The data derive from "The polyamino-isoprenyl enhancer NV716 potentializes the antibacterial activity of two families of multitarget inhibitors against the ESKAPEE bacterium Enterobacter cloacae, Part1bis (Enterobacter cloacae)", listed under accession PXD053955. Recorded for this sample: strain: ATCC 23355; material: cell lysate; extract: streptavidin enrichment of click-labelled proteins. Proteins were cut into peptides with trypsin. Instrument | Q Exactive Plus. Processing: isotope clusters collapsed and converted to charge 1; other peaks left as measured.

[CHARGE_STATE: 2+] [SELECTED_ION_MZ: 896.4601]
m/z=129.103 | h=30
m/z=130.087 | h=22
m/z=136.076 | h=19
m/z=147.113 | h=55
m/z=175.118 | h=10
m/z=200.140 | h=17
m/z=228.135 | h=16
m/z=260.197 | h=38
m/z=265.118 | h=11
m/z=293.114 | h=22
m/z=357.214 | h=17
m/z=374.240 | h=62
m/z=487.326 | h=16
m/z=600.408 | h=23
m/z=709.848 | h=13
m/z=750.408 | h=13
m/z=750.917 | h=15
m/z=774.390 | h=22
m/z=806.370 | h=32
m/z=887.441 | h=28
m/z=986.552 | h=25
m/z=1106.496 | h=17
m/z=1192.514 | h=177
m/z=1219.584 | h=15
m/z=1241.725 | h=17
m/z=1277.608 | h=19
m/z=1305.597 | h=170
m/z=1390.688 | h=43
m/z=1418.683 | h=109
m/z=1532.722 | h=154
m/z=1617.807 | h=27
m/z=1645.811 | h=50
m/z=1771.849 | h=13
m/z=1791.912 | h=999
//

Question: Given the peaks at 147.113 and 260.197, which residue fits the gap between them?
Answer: The interval measures 113.084 and matches leucine or isoleucine (L/I), residue mass 113.084.

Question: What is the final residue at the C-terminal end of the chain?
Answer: Lysine, K.

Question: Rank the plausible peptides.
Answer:
1) YEEEVRPSSDIINIK (0.99)

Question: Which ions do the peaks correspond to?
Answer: 129.10 (y1-H2O+), 130.09 (y1-NH3+), 136.08 (imm(Y)), 147.11 (y1+), 200.14 (internal IN-CO), 228.14 (internal IN), 260.20 (y2+), 265.12 (a2+), 293.11 (b2+), 357.21 (y3-NH3+), 374.24 (y3+), 487.33 (y4+), 600.41 (y5+), 709.85 (b12++), 750.41 (y13++), 750.92 (y13++ isotope), 806.37 (b6+), 986.55 (y9+), 1192.51 (b10+), 1241.73 (y11+), 1277.61 (a11+), 1305.60 (b11+), 1390.69 (a12+), 1418.68 (b12+), 1532.72 (b13+), 1617.81 (a14+), 1645.81 (b14+), 1791.91 (precursor+)

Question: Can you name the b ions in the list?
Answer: b2, b6, b10, b11, b12, b13 and b14.

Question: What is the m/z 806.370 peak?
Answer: The ion at m/z 806.370 is b6+, corresponding to the first 6 residues (YEEEVR), charge 1+.

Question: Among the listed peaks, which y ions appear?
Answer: y1, y2, y3, y4, y5, y9, y11 and y13.

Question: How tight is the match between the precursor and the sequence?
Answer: The deviation from the calculated m/z of 896.4598 is +0.3 ppm.